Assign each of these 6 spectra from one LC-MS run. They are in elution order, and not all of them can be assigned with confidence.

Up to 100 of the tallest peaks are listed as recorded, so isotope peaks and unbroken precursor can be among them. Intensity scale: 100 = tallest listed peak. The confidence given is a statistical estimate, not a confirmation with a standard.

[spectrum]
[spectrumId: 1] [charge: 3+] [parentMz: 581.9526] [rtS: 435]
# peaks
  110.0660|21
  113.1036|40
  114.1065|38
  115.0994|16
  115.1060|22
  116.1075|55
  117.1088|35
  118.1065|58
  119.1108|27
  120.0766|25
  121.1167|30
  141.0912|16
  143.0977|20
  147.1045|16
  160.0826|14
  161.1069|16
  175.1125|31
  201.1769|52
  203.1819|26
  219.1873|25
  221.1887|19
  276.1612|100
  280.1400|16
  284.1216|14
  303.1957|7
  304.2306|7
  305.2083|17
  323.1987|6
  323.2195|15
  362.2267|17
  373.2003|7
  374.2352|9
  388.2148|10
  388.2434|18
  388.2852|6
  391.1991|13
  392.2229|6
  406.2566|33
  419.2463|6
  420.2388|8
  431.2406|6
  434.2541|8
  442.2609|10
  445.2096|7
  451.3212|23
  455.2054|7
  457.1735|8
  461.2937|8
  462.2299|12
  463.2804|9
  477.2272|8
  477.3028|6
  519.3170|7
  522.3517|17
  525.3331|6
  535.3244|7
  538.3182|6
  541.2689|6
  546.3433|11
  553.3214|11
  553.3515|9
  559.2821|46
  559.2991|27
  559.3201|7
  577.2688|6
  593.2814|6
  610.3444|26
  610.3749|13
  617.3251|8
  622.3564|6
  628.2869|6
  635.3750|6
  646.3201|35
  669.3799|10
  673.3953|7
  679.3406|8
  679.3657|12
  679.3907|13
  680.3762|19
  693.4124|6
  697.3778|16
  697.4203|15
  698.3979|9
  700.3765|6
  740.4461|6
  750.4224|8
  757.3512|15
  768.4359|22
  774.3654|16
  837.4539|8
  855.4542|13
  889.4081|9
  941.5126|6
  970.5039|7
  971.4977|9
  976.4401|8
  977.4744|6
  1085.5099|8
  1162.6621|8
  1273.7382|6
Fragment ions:
276.1612 → y2
391.1991 → y3
462.2299 → y4
559.2821 → y5
280.1400 → y5(2+)
646.3201 → y6
774.3654 → y7
889.4081 → y8
445.2096 → y8(2+)
976.4401 → y9
406.2566 → b1
553.3214 → b2
610.3444 → b3
697.3778 → b4
855.4542 → b6
541.2689 → y5-H2O
757.3512 → y7-NH3
535.3244 → b2-H2O
679.3657 → b4-H2O
750.4224 → b5-H2O
837.4539 → b6-H2O
525.3331 → a2
284.1216 → PAN[+0.9840] internal
113.1036 → tag reporter
114.1065 → tag reporter
115.1060 → tag reporter
116.1075 → tag reporter
117.1088 → tag reporter
118.1065 → tag reporter
119.1108 → tag reporter
121.1167 → tag reporter
Sequence: [+304.2054]-TFGSASDQSPAN[+0.9840]TR
Posterior probability: 99%
PTMs: an iTRAQ 8-plex tag on the N-terminus and deamidation on N12
Calculated mass: 1742.8378 Da
Precursor mass error: -1.1 ppm
Share of listed intensity explained: 47%
Cleavages seen: 12 of 13
Observed mass: 1742.836 Da
Residues the ladder does not order: T13-R14

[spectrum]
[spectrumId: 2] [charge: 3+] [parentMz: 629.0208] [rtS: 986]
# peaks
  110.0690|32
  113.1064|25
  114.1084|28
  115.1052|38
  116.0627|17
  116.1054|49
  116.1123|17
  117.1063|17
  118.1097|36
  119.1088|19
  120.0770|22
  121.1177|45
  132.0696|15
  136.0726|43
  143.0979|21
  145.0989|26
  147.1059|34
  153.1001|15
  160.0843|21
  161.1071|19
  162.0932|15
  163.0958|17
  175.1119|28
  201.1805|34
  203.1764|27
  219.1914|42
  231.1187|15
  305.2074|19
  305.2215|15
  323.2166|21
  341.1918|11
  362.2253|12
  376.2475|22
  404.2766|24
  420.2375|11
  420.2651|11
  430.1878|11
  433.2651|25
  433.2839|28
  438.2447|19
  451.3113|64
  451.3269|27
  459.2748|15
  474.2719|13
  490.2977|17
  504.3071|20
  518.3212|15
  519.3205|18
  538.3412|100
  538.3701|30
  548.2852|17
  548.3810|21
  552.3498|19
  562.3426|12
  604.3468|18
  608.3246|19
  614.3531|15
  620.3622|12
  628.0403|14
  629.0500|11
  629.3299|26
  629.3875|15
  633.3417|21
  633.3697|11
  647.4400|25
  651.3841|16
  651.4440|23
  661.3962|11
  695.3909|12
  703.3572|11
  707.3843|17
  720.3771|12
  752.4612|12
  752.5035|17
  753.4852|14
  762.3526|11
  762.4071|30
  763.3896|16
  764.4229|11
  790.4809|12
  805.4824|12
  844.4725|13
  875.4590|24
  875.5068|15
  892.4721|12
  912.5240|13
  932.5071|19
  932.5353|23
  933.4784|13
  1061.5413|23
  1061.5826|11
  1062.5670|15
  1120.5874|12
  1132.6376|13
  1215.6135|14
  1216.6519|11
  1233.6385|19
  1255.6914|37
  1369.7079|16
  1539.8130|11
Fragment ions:
451.3113 → y1
538.3412 → y2
651.4440 → y3
433.2651 → b1
504.3071 → b2
633.3417 → b3
762.4071 → b4
875.4590 → b5
932.5071 → b6
1061.5413 → b7
1233.6385 → b9
1215.6135 → b9-H2O
113.1064 → tag reporter
114.1084 → tag reporter
115.1052 → tag reporter
116.1054 → tag reporter
116.1123 → tag reporter
117.1063 → tag reporter
118.1097 → tag reporter
119.1088 → tag reporter
121.1177 → tag reporter
Sequence: [+304.2054]-QAEELGEATISK[+304.2054] picked at isotope +1
Posterior probability: 99%
PTMs: an iTRAQ 8-plex tag on the N-terminus and an iTRAQ 8-plex tag on K12
Calculated mass: 1883.0461 Da
Share of listed intensity explained: 32%
Cleavages seen: 10 of 11
Observed mass: 1884.041 Da (M+1 peak)
Residues the ladder does not order: A8-T9

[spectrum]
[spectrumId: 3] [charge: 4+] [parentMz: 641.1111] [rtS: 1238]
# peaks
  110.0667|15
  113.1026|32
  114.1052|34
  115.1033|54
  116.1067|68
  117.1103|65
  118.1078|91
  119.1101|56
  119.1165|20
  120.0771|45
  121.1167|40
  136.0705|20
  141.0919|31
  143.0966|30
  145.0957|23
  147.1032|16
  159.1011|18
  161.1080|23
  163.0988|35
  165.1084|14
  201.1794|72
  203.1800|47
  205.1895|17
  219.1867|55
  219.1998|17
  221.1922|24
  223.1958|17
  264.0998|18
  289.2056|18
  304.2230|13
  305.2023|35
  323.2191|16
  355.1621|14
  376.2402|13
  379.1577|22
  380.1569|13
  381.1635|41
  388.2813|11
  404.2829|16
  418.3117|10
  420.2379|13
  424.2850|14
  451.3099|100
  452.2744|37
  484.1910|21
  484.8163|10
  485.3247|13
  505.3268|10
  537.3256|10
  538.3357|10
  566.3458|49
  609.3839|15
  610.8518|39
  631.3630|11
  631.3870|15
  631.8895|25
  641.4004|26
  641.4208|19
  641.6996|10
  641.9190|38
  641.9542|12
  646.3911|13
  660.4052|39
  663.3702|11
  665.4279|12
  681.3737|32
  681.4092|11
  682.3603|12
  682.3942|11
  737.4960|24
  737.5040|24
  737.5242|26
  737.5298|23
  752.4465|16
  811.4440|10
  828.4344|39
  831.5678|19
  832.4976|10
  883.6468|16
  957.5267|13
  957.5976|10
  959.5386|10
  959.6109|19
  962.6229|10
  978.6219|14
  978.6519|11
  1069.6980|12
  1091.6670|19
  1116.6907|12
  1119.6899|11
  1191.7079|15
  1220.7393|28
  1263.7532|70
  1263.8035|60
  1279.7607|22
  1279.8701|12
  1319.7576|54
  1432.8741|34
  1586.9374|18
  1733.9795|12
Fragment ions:
451.3099 → y1
566.3458 → y2
681.3737 → y3
828.4344 → y4
737.5040 → b1
962.6229 → b3
1091.6670 → b4
610.8518 → b5(2+)
1319.7576 → b6
660.4052 → b6(2+)
1432.8741 → b7
752.4465 → b8(2+)
1733.9795 → b10
663.3702 → y3-H2O
537.3256 → b4-H2O(2+)
1586.9374 → b9-H2O
355.1621 → PQE internal
113.1026 → tag reporter
114.1052 → tag reporter
115.1033 → tag reporter
116.1067 → tag reporter
117.1103 → tag reporter
118.1078 → tag reporter
119.1101 → tag reporter
119.1165 → tag reporter
121.1167 → tag reporter
Sequence: [+304.2054]-K[+304.2054]PQEEVIATEFDDK[+304.2054]
Posterior probability: 99%
PTMs: an iTRAQ 8-plex tag on the N-terminus, an iTRAQ 8-plex tag on K1 and an iTRAQ 8-plex tag on K14
Calculated mass: 2560.4153 Da
Precursor mass error: +0.0 ppm
Share of listed intensity explained: 39%
Cleavages seen: 11 of 13
Observed mass: 2560.415 Da
Cleavage: one end was not made by the enzyme
Residues the ladder does not order: P2-Q3, T9-E10

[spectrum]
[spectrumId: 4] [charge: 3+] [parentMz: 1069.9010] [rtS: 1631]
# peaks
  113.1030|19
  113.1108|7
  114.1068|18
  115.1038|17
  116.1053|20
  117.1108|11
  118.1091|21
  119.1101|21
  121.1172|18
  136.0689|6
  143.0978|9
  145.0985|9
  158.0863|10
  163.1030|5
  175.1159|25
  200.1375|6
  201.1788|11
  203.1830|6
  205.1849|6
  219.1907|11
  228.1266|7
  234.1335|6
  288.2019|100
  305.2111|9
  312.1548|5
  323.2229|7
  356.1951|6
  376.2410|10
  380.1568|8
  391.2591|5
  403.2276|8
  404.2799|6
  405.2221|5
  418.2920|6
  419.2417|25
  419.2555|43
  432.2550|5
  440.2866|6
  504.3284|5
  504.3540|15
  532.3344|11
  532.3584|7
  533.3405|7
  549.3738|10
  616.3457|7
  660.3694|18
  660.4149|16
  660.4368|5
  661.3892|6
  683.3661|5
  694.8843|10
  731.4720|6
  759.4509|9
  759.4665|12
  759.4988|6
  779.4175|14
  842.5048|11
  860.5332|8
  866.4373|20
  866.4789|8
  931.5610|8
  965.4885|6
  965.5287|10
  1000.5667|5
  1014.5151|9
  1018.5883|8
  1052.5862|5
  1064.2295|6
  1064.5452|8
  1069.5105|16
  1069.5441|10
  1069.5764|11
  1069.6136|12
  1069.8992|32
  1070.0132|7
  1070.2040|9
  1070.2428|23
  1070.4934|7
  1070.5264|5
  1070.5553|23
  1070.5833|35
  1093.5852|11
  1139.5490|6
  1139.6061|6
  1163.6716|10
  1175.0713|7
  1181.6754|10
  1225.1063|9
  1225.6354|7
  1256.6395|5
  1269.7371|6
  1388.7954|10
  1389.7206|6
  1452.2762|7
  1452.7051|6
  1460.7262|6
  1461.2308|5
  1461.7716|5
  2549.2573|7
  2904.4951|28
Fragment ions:
1000.5667 → y13(2+)
1139.6061 → y15(2+)
1225.1063 → y17(2+)
419.2555 → b1
532.3344 → b2
759.4665 → b5
1093.5852 → b8
1256.6395 → b19-H2O(2+)
391.2591 → a1
504.3540 → a2
731.4720 → a5
1064.2295 → prec-NH3(3+)
1069.8992 → prec(3+)
305.2111 → cleaved tag
113.1030 → tag reporter
113.1108 → tag reporter
114.1068 → tag reporter
115.1038 → tag reporter
116.1053 → tag reporter
117.1108 → tag reporter
118.1091 → tag reporter
119.1101 → tag reporter
121.1172 → tag reporter
533.3405 → b2+i
1070.2428 → prec(3+)+i
Sequence: [+304.2054]-NLAVGNGYDEEN[+0.9840]SSK[+304.2054]VEGGRAK[+304.2054]
Posterior probability: 15%
Runners-up: [+304.2054]-NLAVGNGYDEENSSK[+304.2054]VEGGRAK[+304.2054] picked at isotope +1 (15%); [+304.2054]-NLAVGN[+0.9840]GYDEENSSK[+304.2054]VEGGRAK[+304.2054] (10%); [+304.2054]-GFTK[+304.2054]IC[+57.0215]MYIIGESEERM[+15.9949]HLLR (10%); anything else (50%)
Observed mass: 3206.681 Da

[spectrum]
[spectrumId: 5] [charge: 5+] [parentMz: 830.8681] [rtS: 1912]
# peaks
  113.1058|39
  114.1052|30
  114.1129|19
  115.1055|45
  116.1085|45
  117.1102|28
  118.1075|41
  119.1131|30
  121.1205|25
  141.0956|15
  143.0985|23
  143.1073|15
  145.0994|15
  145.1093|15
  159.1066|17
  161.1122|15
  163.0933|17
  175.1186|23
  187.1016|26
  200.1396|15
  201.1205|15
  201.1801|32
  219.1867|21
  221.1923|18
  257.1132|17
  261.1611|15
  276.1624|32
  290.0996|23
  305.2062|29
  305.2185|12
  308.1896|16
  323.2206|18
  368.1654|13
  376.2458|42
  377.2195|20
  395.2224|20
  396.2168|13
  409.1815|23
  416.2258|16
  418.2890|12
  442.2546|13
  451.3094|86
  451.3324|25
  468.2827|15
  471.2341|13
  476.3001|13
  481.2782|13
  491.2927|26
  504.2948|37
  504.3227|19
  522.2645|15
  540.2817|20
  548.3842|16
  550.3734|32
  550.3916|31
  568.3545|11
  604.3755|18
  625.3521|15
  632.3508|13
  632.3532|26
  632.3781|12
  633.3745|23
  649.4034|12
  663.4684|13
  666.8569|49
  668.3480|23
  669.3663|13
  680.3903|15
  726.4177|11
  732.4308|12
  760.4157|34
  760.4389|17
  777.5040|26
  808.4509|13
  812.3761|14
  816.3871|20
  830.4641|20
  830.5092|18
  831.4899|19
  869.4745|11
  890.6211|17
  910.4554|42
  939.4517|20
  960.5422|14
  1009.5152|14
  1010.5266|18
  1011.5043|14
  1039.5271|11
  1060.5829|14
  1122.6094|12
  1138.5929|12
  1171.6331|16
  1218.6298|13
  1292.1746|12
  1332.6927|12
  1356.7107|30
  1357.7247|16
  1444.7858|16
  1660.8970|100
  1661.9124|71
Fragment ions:
451.3094 → y1
550.3916 → y2
663.4684 → y3
777.5040 → y4
869.4745 → y22(3+)
376.2458 → b1
504.2948 → b2
632.3781 → b3
760.4157 → b4
1060.5829 → b7
1332.6927 → b10
1218.6298 → b20-H2O(2+)
604.3755 → a3
732.4308 → a4
113.1058 → tag reporter
114.1052 → tag reporter
114.1129 → tag reporter
115.1055 → tag reporter
116.1085 → tag reporter
117.1102 → tag reporter
118.1075 → tag reporter
119.1131 → tag reporter
121.1205 → tag reporter
Sequence: [+304.2054]-AQQQAQTSNALVVQDQRPAN[+0.9840]GAPPLSVGQLNLVK[+304.2054]
Posterior probability: 45%
Runners-up: [+304.2054]-AQQQAQTSNALVVQDQRPANGAPPLSVGQLNLVK[+304.2054] picked at isotope +1 (20%); anything else (35%)
Observed mass: 4149.304 Da

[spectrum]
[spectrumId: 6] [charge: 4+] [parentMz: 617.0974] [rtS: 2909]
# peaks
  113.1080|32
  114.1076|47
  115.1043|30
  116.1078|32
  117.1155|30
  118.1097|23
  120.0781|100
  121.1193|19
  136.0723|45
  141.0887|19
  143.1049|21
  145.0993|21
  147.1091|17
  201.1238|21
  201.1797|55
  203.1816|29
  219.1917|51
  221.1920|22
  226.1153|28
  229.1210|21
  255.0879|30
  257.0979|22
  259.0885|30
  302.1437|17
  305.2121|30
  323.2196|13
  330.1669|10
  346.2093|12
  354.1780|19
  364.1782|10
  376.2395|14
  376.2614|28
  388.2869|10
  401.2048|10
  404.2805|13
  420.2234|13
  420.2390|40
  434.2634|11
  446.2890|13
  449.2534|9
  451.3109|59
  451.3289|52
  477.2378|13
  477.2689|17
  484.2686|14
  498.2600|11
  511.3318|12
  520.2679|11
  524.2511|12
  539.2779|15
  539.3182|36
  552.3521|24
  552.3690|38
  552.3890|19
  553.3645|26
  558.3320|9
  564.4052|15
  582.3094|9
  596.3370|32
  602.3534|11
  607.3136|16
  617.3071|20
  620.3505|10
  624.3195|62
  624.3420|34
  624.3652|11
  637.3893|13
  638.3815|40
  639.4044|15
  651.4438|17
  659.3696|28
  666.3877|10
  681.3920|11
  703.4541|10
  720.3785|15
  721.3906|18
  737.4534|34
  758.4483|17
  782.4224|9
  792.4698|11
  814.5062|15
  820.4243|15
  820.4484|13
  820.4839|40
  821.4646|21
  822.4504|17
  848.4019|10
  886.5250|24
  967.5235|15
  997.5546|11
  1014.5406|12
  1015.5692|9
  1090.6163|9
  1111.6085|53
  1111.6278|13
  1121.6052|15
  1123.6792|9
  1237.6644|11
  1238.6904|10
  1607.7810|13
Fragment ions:
451.3109 → y1
552.3690 → y2
651.4438 → y3
814.5062 → y4
420.2390 → b1
477.2689 → b2
624.3195 → b3
721.3906 → b4
820.4484 → b5
967.5235 → b6
1238.6904 → b9
1111.6085 → y7-NH3
1014.5406 → y16-H2O(2+)
607.3136 → b3-NH3
1121.6052 → b8-H2O
596.3370 → a3
305.2121 → cleaved tag
113.1080 → tag reporter
114.1076 → tag reporter
115.1043 → tag reporter
116.1078 → tag reporter
117.1155 → tag reporter
118.1097 → tag reporter
121.1193 → tag reporter
Sequence: [+304.2054]-N[+0.9840]GFPVFATVVEANYVTK[+304.2054]
Posterior probability: 99%
PTMs: an iTRAQ 8-plex tag on the N-terminus, deamidation on N1 and an iTRAQ 8-plex tag on K17
Calculated mass: 2464.3463 Da
Precursor mass error: +5.7 ppm
Share of listed intensity explained: 31%
Cleavages seen: 11 of 16
Observed mass: 2464.360 Da
Residues the ladder does not order: A7-V9, V10-N13

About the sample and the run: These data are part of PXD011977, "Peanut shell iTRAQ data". Derived from Arachis hypogaea. Sample conditions: run type: fraction series; material: shell; extract: high-pH reversed-phase peptide fraction; itraq channels: mixed treatment conditions. Proteins were cut into peptides with trypsin. Spectrometer: TripleTOF 5600.